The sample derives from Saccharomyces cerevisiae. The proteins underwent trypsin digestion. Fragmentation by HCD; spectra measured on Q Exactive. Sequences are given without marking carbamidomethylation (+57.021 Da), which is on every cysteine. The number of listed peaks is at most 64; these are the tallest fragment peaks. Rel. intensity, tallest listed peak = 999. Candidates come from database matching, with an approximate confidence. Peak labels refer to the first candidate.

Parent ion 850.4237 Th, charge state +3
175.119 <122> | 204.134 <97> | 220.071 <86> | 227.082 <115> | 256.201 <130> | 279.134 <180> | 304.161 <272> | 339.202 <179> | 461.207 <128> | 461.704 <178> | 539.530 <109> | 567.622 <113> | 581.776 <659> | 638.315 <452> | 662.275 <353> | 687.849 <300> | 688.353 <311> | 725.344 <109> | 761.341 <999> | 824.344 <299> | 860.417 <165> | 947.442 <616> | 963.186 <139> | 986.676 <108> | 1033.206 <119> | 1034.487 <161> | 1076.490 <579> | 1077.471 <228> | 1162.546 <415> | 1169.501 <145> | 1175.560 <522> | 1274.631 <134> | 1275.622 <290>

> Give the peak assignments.
- y1 +R, 175.119
- y2 +E, 304.161
- y5 +NED, 662.275
- y6 +V, 761.341
- y7 +V, 860.417
- y8 +S, 947.442
- y9 +E, 1076.490
- y10 +V, 1175.560
- y11 +V, 1274.631
- b7, 824.344
- b9 +PL, 1034.487
- b10 +Q, 1162.546
- b11 +L, 1275.622
- internal PLQ, 339.202

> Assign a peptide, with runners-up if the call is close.
1. SPTPDYYPLQLVVESVVNEDER [98%]

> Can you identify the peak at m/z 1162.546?
At m/z 1162.546: b10, corresponding to the first 10 residues (SPTPDYYPLQ), charge 1+.

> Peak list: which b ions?
b7, b9, b10 and b11.

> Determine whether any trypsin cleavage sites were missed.
None present.

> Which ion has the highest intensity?
Ion: y6. m/z: 761.341. Corresponds to the last 6 residues (VNEDER), charge 1+.